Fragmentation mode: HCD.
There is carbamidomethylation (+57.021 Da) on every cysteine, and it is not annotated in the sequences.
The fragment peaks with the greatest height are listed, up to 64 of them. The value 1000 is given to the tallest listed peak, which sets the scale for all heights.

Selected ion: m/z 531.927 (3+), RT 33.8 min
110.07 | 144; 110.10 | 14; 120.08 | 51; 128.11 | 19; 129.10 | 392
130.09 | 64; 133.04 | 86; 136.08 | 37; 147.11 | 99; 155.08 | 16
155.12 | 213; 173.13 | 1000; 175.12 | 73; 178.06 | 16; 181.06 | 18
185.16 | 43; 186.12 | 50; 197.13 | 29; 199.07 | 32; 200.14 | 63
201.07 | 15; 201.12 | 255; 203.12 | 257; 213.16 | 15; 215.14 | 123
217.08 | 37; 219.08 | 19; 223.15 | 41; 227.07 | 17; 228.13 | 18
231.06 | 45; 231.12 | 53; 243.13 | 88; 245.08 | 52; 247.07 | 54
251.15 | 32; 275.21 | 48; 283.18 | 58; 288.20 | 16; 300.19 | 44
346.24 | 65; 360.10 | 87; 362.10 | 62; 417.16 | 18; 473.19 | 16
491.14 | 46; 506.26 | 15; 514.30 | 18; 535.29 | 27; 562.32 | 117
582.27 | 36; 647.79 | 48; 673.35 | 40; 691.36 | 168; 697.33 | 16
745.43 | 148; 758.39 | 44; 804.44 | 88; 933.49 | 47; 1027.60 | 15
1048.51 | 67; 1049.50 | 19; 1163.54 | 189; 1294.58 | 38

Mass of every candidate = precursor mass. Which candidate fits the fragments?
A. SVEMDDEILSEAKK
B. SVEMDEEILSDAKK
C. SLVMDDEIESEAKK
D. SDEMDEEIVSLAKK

C - SLVMDDEIESEAKK. The matched b and y ions number 4 for A, 3 for B, 15 for C and 3 for D.

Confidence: near certain
Assigned peaks: y1 = 147.11, y2 = 275.21, y3 = 346.24, y5 = 562.32, y6 = 691.36, y7 = 804.44, y8 = 933.49, y9 = 1048.51, y10 = 1163.54, y10++ = 582.27, y11 = 1294.58, y11++ = 647.79, y12++ = 697.33, b2 = 201.12, b3 = 300.19, y1-H2O = 129.10, y1-NH3 = 130.09, y6-H2O = 673.35, a2 = 173.13, LV-CO internal = 185.16, ES-H2O internal = 199.07, AK internal = 200.14, VM-CO internal = 203.12, LV internal = 213.16, EI-CO internal = 215.14, ES internal = 217.08, MD-CO internal = 219.08, DE-H2O internal = 227.07, DD internal = 231.06, VM internal = 231.12, EI internal = 243.13, DE internal = 245.08, MD internal = 247.07, DDE internal = 360.10, MDD internal = 362.10, ESEA internal = 417.16, DDEI internal = 473.19, MDDE internal = 491.14